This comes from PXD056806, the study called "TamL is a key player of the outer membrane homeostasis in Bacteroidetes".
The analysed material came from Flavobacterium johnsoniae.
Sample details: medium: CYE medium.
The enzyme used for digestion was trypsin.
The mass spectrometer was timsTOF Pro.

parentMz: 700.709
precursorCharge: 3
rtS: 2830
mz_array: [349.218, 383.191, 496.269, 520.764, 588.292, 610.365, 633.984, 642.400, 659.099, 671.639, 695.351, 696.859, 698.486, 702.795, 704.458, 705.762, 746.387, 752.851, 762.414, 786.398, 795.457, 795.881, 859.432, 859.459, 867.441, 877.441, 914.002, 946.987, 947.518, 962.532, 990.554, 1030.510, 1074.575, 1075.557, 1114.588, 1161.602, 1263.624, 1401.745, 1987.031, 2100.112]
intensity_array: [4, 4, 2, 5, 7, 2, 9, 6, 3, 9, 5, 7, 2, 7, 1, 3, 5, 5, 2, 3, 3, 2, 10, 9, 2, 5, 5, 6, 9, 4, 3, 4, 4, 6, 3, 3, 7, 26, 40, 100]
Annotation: 859.432: y8 | 1074.575: y10 | 1161.602: y11 | 746.387: y14++ | 867.441: y16++ | 1987.031: y19 | 496.269: b5 | 349.218: b4-H2O | 2100.112: precursor | 383.191: int. PGVE
Proposed peptide: LPGVELTQTSSKPGAAM[+15.9949]QIR
Posterior probability: 0.90
Modifications: oxidation on M17; Bond coverage: 7 of 19; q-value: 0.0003; Source protein: TonB-linked outer membrane protein, SusC/RagA family (SAMN05444388_11739, A0A1M5VFT2); Position in protein: 153-172; Species: Flavobacterium johnsoniae; Precursor neutral mass: 2099.105 Da; Stretches of unproven order: P2-V4, T7-T9, S11-K12, P13-R20